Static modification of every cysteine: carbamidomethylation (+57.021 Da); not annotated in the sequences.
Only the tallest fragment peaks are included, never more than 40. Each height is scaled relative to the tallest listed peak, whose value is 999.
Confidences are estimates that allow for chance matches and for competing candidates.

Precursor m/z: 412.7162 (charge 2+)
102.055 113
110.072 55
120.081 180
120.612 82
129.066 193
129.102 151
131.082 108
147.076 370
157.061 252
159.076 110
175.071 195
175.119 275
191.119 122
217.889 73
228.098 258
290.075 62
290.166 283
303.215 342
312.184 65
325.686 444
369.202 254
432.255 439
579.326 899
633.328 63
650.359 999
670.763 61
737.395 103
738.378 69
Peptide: SSAYLQR, 90%
PTMs: none; Molecular formula: C35H57N11O12; Theoretical neutral mass: 823.4188 Da; Mass error: -1.2 ppm; Matched intensity: 69%; Bond coverage: 4 of 6; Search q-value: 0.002; From protein: Cell division control protein 13 (CDC13, P32797); Protein positions: 813-819; Organism: Saccharomyces cerevisiae; Precursor neutral mass: 823.418 Da
Explained peaks: 131.082 is internal-SA-CO, 147.076 is a2, 157.061 is b2-H2O, 159.076 is internal-SA, 175.071 is b2, 175.119 is y1, 228.098 is b3-H2O, 290.166 is y4^2+, 325.686 is y5^2+, 369.202 is y6^2+, 579.326 is y4, 650.359 is y5, 737.395 is y6

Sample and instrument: The sample originates from Saccharomyces cerevisiae. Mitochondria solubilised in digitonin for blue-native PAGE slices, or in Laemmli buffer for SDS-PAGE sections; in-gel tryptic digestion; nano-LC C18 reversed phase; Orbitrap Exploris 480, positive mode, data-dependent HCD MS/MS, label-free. Experimental condition: material: mitochondria. Proteins were subjected to digestion with trypsin. Run on Orbitrap Exploris 480.